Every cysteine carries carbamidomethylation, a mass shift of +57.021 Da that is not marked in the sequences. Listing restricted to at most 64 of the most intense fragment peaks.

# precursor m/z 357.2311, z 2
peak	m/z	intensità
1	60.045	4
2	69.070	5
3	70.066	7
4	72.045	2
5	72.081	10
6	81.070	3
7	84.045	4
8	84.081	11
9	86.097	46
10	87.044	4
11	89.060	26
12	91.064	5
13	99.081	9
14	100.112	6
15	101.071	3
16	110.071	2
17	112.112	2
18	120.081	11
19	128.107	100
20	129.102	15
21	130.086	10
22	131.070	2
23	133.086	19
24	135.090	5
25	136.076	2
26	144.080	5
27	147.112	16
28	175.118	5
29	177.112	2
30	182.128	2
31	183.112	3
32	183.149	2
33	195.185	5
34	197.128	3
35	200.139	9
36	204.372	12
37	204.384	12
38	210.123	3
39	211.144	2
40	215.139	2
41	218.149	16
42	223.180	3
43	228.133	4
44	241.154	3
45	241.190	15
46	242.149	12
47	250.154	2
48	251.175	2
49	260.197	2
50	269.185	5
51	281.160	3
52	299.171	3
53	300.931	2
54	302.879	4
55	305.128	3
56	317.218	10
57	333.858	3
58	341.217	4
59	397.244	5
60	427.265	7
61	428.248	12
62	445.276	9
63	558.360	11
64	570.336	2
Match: [Acetyl]-ILGAVAK (confidence 0.85)
Mods: acetylation on the N-terminus | Precursor mass error: -1.0 ppm | From protein: Vinculin (Vcl, Q64727) | Residues: 824-830 | Protein's organism: Mus musculus | Observed mass: 712.448 Da
Explained peaks: imm. V at 72.08, imm. K-17 at 84.08, imm. L/I at 86.10, a1 at 128.11, y1-18 at 129.10, y1-17 at 130.09, y1 at 147.11, y2-18 at 200.14, y2 at 218.15, GAV internal at 228.13, a2 at 241.19, LGA internal at 242.15, b2-18 at 251.18, b2 at 269.19, GAVA internal at 299.17, y3 at 317.22, LGAV internal at 341.22, b4 at 397.24, y5-17 at 428.25, y5 at 445.28, y6 at 558.36

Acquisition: Sample from Mus musculus. The sample: treatment: anti-MCCA antibody pull-down. The protease used was trypsin. Instrument = Q Exactive; fragmentation = HCD.